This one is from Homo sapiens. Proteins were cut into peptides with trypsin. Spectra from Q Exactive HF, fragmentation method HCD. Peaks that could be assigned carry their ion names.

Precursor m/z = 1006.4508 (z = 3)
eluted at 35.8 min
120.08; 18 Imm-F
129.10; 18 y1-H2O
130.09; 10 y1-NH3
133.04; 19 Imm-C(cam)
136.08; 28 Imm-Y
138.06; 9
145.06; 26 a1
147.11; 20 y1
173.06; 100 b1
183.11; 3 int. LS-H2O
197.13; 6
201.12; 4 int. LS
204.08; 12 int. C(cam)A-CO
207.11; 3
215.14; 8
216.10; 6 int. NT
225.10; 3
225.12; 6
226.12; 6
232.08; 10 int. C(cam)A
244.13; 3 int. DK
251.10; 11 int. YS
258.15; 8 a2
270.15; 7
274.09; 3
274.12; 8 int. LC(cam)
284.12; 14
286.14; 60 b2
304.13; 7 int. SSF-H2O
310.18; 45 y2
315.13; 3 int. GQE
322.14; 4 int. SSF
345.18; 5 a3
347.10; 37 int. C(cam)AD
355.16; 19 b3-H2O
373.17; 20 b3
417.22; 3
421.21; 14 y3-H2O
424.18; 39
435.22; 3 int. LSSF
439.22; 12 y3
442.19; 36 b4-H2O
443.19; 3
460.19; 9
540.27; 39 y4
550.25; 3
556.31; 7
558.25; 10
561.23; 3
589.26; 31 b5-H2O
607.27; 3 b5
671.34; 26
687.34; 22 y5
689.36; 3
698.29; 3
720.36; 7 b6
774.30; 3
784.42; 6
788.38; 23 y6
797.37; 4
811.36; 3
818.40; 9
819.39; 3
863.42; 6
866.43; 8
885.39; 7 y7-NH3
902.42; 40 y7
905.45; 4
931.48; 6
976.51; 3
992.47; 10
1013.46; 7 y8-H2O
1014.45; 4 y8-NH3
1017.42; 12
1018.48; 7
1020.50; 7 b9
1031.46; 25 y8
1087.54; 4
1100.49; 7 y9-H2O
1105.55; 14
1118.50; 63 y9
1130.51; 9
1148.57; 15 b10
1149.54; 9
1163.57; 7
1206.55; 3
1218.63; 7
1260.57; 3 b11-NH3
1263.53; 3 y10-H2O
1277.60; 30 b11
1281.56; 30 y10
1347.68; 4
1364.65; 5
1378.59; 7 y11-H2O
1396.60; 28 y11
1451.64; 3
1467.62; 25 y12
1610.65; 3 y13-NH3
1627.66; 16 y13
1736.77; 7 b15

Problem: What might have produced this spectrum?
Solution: (carb)-ELSSFIDKGQELC(cam)ADYSENTFTEYK [highly likely]

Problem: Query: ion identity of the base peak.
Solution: At m/z 173.06: b1, corresponding to the first residue (E), charge 1+.

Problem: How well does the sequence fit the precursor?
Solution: The calculated m/z is 1006.4501, so the error is +0.7 ppm.

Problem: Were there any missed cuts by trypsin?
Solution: 1 missed: after K8.